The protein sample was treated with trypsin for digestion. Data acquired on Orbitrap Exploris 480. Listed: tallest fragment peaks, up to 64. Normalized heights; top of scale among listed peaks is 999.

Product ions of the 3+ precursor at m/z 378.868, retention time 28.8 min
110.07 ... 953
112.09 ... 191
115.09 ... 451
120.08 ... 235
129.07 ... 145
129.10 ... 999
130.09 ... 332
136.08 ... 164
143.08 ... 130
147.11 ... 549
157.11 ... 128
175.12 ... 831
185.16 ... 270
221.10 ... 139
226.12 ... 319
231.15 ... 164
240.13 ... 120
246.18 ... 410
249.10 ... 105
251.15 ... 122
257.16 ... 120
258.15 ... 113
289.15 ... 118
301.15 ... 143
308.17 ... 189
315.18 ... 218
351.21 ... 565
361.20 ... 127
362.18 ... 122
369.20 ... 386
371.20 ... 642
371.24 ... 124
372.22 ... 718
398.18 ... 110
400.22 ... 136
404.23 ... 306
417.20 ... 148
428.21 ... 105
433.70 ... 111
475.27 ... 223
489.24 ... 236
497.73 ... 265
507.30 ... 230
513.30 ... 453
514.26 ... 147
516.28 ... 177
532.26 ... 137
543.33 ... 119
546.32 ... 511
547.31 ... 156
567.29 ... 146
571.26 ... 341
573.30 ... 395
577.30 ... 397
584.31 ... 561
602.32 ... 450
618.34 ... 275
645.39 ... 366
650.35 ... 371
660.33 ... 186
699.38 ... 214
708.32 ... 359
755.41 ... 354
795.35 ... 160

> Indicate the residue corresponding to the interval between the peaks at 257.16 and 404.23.
The gap equals 147.07 and corresponds to phenylalanine (F), which has a residue mass of 147.07.

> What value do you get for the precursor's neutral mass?
The value is 1133.582 Da, the product of (m/z − 1.00728) and 3.

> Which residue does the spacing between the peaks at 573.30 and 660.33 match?
A difference of 87.03 is observed; it matches serine (S), residue mass 87.03.

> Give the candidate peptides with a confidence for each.
1. KQFASGGSPQK - 99%

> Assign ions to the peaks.
147.11 y1+, 372.22 y3+, 516.28 y5+, 573.30 y6+, 660.33 y7+, 257.16 b2+, 404.23 b3+, 475.27 b4+, 129.10 y1-H2O+, 130.09 y1-NH3+, 258.15 y2-NH3+, 240.13 b2-NH3+, 120.08 b2-H2O++

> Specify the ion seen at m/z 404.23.
The ion observed at m/z 404.23 is b3+. It represents the first 3 residues (KQF), charge 1+.

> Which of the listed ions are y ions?
y1, y3, y5, y6 and y7.

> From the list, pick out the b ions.
b2, b3 and b4.

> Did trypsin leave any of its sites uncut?
1, C-terminal to K1.